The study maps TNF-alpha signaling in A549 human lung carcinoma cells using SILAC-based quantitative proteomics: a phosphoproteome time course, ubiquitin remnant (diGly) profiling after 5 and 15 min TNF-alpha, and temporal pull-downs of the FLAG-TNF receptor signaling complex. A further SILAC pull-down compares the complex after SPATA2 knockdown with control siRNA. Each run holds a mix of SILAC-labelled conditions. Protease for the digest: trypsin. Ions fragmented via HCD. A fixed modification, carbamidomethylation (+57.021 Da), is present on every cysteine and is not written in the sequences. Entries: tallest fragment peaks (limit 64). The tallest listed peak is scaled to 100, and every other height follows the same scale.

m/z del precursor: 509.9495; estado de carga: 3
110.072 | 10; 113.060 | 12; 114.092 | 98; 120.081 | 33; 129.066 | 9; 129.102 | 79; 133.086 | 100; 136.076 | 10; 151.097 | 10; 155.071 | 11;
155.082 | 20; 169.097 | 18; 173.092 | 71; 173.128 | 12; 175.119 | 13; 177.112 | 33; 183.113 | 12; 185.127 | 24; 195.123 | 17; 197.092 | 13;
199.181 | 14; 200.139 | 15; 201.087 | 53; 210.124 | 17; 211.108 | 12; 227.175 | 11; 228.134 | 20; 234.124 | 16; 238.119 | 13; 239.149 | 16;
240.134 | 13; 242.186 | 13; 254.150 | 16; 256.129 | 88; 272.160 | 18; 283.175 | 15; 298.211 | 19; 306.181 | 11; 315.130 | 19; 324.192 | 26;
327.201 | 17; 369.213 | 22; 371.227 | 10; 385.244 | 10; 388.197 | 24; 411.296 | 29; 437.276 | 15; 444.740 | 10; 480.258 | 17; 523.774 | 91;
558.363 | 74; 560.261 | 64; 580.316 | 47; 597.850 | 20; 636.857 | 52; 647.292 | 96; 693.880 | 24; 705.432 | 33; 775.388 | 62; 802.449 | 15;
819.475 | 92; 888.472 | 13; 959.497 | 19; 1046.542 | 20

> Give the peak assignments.
175.12: y1 | 560.26: y4 | 647.29: y5 | 775.39: y6 | 388.20: y6++ | 888.47: y7 | 444.74: y7++ | 480.26: y8++ | 1046.54: y9 | 523.77: y9++ | 580.32: y10++ | 636.86: y11++ | 693.88: y12++ | 256.13: b2 | 369.21: b3 | 238.12: b2-H2O | 114.09: a1 | 228.13: a2 | 185.13: internal AI | 199.18: internal LL-CO | 227.18: internal LL | 242.19: internal IK | 254.15: internal LSA-H2O | 272.16: internal LSA | 385.24: internal LLSA

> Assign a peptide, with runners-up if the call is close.
1) (ac)-VNLLSAIKSPCQR (99%)

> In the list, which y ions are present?
y1, y4, y5, y6, y7, y8, y9, y10, y11 and y12.

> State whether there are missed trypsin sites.
Cleavage did not occur after K8; the total is 1.

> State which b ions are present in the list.
b2 and b3.